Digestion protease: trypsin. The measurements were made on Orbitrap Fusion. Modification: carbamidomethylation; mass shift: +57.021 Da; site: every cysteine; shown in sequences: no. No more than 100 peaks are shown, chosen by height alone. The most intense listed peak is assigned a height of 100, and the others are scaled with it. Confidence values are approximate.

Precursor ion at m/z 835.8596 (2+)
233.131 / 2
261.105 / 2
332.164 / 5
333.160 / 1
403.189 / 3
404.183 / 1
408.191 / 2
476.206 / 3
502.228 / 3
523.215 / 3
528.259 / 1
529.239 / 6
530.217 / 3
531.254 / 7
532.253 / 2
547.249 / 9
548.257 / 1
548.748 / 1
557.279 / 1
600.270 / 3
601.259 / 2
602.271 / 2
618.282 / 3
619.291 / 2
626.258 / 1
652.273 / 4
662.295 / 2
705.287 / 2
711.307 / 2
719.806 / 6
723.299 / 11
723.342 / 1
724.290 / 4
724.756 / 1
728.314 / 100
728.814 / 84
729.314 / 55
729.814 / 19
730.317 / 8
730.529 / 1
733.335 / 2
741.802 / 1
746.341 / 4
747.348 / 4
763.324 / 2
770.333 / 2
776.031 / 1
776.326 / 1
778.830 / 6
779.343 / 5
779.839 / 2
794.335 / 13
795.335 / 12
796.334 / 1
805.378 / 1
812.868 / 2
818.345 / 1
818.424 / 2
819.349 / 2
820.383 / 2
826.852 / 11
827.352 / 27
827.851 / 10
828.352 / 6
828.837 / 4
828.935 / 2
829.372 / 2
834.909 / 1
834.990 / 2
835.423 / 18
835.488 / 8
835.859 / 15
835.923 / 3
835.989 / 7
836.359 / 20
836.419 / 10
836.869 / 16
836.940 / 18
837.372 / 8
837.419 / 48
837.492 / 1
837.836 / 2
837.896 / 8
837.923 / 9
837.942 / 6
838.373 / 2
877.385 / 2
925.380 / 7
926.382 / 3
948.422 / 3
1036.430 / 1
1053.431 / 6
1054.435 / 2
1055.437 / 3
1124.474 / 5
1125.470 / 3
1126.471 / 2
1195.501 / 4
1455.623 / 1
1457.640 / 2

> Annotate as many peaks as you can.
  408.19 y3 +CTK
  523.22 y4 +D
  723.30 y6 +AE
  794.34 y7 +A
  925.38 y8 +M
  1053.43 y9 +Q
  1124.47 y10 +A
  1195.50 y11 +A
  1455.62 y13 +PY
  728.31 y13 2+
  778.83 y14 2+ +T
  476.21 b4
  547.25 b5 +A
  618.28 b6 +A
  746.34 b7 +Q
  877.39 b8 +M
  948.42 b9 +A
  705.29 y6-H2O
  776.33 y7-H2O
  719.81 y13-NH3 2+
  770.33 y14-NH3 2+
  529.24 b5-H2O
  530.22 b5-NH3
  600.27 b6-H2O
  601.26 b6-NH3
  826.85 precursor-H2O 2+
  827.35 precursor-NH3 2+
  835.86 precursor 2+
  531.25 int(PYAAQ)
  662.30 int(PYAAQM)
  532.25 int(PYAAQ) 13C
  548.26 b5 13C
  619.29 b6 13C
  728.81 y13 2+ 13C
  729.31 y13 2+ 13C2
  729.81 y13 2+ 13C3
  795.34 y7 13C
  796.33 y7 13C2
  827.85 precursor-NH3 2+ 13C
  828.35 precursor-NH3 2+ 13C2
  836.36 precursor 2+ 13C
  926.38 y8 13C
  1054.44 y9 13C
  1055.44 y9 13C2
  1125.47 y10 13C
  1126.47 y10 13C2

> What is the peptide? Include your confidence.
NTPYAAQMAAEDCTK
Match confidence: 99%

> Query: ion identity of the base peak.
The ion y13 2+ accounts for m/z 728.314: the last 13 residues (PYAAQMAAEDCTK), charge 2+.

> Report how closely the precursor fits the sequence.
We calculate m/z 835.8611, so the error is -1.8 ppm.